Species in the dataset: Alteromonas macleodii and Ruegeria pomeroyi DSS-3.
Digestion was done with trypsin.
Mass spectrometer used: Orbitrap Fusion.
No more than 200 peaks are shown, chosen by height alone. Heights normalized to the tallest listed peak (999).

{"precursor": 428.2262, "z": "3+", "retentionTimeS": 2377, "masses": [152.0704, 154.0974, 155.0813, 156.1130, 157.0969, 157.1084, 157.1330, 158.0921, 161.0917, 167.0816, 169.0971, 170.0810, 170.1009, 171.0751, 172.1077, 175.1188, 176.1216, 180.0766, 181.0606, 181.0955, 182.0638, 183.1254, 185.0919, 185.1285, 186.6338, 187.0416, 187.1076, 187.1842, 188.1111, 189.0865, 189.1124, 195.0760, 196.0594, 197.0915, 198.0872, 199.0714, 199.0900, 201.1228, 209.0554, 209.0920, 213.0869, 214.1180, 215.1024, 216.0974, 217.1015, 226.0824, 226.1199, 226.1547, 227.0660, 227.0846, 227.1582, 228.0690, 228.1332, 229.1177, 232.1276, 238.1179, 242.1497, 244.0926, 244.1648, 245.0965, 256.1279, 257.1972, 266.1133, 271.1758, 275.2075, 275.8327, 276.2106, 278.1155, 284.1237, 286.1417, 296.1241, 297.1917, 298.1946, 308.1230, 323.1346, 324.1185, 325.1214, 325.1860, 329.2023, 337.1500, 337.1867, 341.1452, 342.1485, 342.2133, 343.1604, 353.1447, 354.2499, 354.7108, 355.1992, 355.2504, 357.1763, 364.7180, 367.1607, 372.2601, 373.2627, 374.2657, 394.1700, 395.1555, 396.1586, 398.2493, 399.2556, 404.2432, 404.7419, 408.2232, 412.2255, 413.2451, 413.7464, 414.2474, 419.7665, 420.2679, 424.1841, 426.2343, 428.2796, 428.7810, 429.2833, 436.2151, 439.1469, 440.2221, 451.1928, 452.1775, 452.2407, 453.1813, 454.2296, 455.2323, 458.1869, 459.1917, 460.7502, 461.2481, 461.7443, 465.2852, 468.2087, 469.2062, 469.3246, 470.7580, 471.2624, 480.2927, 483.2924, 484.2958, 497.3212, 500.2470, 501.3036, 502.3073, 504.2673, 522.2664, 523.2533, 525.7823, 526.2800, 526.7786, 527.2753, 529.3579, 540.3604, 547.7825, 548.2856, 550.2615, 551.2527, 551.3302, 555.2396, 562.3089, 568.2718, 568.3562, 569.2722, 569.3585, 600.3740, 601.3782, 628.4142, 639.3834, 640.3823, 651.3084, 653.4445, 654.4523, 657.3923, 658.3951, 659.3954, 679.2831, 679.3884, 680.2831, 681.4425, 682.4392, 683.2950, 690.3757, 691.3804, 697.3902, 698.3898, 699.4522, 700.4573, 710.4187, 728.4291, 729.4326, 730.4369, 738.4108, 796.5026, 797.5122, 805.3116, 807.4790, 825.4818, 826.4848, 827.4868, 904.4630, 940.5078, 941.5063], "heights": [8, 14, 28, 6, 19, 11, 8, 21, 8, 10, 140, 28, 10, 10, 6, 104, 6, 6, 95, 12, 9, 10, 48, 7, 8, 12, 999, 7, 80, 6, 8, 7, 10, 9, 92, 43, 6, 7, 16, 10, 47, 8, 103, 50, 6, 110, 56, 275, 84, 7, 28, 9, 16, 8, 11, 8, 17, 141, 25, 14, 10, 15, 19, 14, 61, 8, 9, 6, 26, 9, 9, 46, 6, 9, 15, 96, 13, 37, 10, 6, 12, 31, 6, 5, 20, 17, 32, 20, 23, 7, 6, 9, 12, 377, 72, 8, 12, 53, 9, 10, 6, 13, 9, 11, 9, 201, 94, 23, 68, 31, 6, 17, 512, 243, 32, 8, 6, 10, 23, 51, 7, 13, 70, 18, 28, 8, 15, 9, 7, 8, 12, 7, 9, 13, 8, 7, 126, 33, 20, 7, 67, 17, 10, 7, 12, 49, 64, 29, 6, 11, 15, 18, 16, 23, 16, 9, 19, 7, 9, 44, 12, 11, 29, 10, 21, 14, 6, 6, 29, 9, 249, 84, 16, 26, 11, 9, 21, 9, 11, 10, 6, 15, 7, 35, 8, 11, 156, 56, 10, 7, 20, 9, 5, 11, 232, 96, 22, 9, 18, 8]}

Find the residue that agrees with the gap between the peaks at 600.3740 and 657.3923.
Here the gap is 57.0183, a match for glycine (G) with its residue mass of 57.0215.

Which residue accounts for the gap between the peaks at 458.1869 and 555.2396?
Difference 97.0527, in line with proline (P) (residue mass 97.0528).

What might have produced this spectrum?
DVQDPAGVEPKK, confident

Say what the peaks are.
157.0969	internal-GV
169.0971	internal-PA
170.1009	internal-PA isotope
185.0919	internal-DP-28
186.6338	y(3)^2
187.1076	a(2)
188.1111	a(2) isotope
189.1124	a(2) 2nd isotope
197.0915	b(2)-18
201.1228	internal-VE-28
213.0869	internal-DP
215.1024	b(2)
216.0974	internal-QD-28
217.1015	internal-QD-28 isotope
226.1199	internal-PAG
226.1547	internal-PK
227.1582	internal-PK isotope
228.1332	internal-VQ
229.1177	internal-VE
242.1497	y(4)-18^2
244.0926	internal-QD
245.0965	internal-QD isotope
257.1972	y(2)-18
275.2075	y(2)
276.2106	y(2) isotope
284.1237	internal-DPA
286.1417	internal-GVE
325.1860	internal-PAGV
329.2023	y(6)^2
337.1867	internal-EPK-18
341.1452	internal-QDP
342.1485	internal-QDP isotope
343.1604	b(3)
354.2499	y(3)-18
355.1992	internal-EPK
355.2504	y(3)-18 isotope
357.1763	internal-AGVE
364.7180	y(7)^2
372.2601	y(3)
373.2627	y(3) isotope
374.2657	y(3) 2nd isotope
404.2432	y(8)-18^2
404.7419	y(8)-18^2 isotope
413.2451	y(8)^2
413.7464	y(8)^2 isotope
414.2474	y(8)^2 2nd isotope
454.2296	internal-PAGVE
455.2323	internal-PAGVE isotope
458.1869	b(4)
459.1917	b(4) isotope
470.7580	y(9)^2
471.2624	y(9)^2 isotope
483.2924	y(4)-18
484.2958	y(4)-18 isotope
501.3036	y(4)
502.3073	y(4) isotope
525.7823	y(10)-18^2
526.2800	y(10)-18^2 isotope
526.7786	y(10)-18^2 2nd isotope
527.2753	y(10)-18^2 3rd isotope
555.2396	b(5)
600.3740	y(5)
601.3782	y(5) isotope
639.3834	y(6)-18
640.3823	y(6)-18 isotope
657.3923	y(6)
658.3951	y(6) isotope
659.3954	y(6) 2nd isotope
683.2950	b(7)
710.4187	y(7)-18
728.4291	y(7)
729.4326	y(7) isotope
730.4369	y(7) 2nd isotope
807.4790	y(8)-18
825.4818	y(8)
826.4848	y(8) isotope
827.4868	y(8) 2nd isotope
940.5078	y(9)
941.5063	y(9) isotope